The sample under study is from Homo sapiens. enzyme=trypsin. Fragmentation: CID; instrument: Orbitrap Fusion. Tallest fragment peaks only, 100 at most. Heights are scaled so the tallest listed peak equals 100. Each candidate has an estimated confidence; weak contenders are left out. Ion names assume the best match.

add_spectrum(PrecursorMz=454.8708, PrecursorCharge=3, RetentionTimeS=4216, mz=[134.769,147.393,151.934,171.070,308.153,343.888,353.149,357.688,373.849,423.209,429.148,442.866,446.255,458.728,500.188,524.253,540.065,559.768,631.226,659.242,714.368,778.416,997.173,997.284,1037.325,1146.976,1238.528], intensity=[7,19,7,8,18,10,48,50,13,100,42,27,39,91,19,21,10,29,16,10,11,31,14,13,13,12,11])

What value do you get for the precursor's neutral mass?
It is 1361.591 Da, since (m/z − 1.00728) × 3 gives that value.

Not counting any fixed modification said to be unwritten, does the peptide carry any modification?
Modifications to report: none.

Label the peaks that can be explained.
308.15 = y5++, 357.69 = y6++, 423.21 = y7++, 429.15 = b4-H2O, 458.73 = y8++, 500.19 = b5-H2O, 524.25 = y9++, 559.77 = y10++, 631.23 = b6-H2O, 714.37 = y6

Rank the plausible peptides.
EDAMAMVDHCLK
Estimated probability: 99%

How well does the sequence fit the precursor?
Compared with the calculated m/z (454.8665), the error amounts to +9.4 ppm.

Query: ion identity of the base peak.
That peak, m/z 423.209, is y7++: the last 7 residues (MVDHCLK), charge 2+.